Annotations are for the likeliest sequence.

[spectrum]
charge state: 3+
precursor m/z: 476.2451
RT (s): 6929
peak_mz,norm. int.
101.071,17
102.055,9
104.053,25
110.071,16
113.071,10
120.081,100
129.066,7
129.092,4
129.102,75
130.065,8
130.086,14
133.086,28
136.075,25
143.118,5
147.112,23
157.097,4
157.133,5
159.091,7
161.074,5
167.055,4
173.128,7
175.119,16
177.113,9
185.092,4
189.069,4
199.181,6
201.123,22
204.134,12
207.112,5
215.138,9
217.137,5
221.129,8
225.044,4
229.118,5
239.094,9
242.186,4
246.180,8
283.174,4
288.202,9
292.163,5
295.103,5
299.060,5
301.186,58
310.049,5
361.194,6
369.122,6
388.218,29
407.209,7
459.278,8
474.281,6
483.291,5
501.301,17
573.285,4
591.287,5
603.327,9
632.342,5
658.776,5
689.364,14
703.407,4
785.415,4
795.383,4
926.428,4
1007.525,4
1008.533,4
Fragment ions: 147.112 y1, 204.134 y2, 301.186 y3, 388.218 y4, 501.301 y5, 632.342 y6, 689.364 y7, 407.209 b3, 795.383 b7, 926.428 b8, 129.102 y1-H2O, 130.086 y1-NH3, 283.174 y3-H2O, 483.291 y5-H2O, 573.285 b5-H2O, 157.097 int. PS-CO, 161.074 int. GM-CO, 173.128 int. LS-CO, 185.092 int. PS, 189.069 int. GM, 201.123 int. LS, 104.053 immonium M, 120.081 immonium F
Proposed peptide: FKMPSFGMLSPGK, very strong, 99%
Mods: none; Chemical formula: C66H103N15O16S2; Cleavages seen: 8 of 12; Protein match: Protein AHNAK2 (AHNAK2, Q8IVF2); Location: 4468-4480; Neutral mass: 1425.713 Da; Residues whose order the peaks leave open: F1-M3, P4-F6

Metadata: Organisms in this study: Homo sapiens and Mus musculus. Protease used: trypsin. For these measurements the instrument was Q Exactive.